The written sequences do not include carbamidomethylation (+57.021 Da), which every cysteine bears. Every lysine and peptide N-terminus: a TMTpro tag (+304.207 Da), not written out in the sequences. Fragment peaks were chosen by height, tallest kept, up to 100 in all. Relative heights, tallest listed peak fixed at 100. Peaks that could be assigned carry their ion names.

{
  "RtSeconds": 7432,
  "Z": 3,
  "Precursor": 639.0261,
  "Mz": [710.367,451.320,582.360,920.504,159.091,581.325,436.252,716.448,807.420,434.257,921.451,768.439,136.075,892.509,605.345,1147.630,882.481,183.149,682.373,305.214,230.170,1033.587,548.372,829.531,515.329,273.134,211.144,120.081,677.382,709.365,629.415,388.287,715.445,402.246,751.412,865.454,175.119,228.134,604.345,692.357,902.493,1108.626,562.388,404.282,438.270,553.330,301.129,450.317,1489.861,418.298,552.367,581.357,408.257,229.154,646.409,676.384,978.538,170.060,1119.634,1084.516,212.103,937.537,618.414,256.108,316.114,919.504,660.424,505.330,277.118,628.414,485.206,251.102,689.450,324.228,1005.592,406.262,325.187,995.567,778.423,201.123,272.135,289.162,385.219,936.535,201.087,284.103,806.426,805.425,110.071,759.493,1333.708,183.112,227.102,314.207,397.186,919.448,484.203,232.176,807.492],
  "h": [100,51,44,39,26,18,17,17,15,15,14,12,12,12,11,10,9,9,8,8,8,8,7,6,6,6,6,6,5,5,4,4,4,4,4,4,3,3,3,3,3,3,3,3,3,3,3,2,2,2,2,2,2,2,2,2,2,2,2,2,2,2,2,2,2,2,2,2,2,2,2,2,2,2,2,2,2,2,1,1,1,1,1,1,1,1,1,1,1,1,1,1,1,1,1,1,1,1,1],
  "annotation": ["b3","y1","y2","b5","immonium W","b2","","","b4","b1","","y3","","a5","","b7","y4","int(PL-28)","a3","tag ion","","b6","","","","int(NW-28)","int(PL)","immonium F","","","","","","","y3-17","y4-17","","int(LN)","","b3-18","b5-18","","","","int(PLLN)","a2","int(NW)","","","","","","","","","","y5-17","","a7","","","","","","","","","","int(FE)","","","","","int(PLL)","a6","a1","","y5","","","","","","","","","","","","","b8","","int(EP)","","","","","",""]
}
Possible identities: {"EFEPLLNWMK": "secure"}
Modified residues: only the fixed ones | Formula: C78[13C]14H141N15[15N]4O22S | Precursor error: -0.3 ppm | Intensity explained: 68% | Protein match: Endoplasmin (Hsp90b1, P08113) | Precursor neutral mass: 1914.056 Da | Order taken from the database: none

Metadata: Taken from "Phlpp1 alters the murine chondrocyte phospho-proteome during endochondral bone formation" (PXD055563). The sample was sourced from Mus musculus. Sample conditions: material: chondrocytes; extract: total protein (unenriched); fraction: 02. The protein sample was treated with trypsin for digestion. Source instrument: Orbitrap Fusion Lumos.